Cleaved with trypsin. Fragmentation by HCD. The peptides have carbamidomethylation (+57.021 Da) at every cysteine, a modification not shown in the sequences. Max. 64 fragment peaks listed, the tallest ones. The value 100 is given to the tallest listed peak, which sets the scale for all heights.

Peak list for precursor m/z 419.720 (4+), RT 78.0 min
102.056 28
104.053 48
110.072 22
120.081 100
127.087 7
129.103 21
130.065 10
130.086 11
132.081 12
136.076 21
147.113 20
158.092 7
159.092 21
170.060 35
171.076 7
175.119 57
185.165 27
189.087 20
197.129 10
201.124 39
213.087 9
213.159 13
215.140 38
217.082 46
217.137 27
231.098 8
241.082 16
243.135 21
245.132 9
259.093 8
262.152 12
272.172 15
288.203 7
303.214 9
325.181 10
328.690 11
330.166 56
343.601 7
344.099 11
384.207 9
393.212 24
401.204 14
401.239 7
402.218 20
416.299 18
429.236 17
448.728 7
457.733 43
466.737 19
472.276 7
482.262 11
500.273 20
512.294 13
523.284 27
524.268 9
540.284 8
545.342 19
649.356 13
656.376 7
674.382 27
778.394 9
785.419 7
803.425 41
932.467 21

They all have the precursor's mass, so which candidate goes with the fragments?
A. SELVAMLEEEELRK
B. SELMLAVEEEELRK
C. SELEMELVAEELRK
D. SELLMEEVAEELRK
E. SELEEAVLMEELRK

Answer: A, SELVAMLEEEELRK.

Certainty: 99%
Explained peaks: 147.113: y1, 303.214: y2, 416.299: y3, 545.342: y4, 674.382: y5, 803.425: y6, 402.218: y6(2+), 932.467: y7, 466.737: y7(2+), 523.284: y8(2+), 217.082: b2, 330.166: b3, 429.236: b4, 500.273: b5, 129.103: y1-H2O, 130.086: y1-NH3, 656.376: y5-H2O, 328.690: y5-H2O(2+), 785.419: y6-H2O, 393.212: y6-H2O(2+), 457.733: y7-H2O(2+), 482.262: b5-H2O, 189.087: a2, 401.239: a4, 472.276: a5, 185.165: LV-CO internal, 213.159: LV internal, 215.140: EL-CO internal, 217.137: ML-CO internal, 231.098: EE-CO internal, 241.082: EE-H2O internal, 243.135: EL internal, 245.132: ML internal, 259.093: EE internal, 102.056: Imm-E, 104.053: Imm-M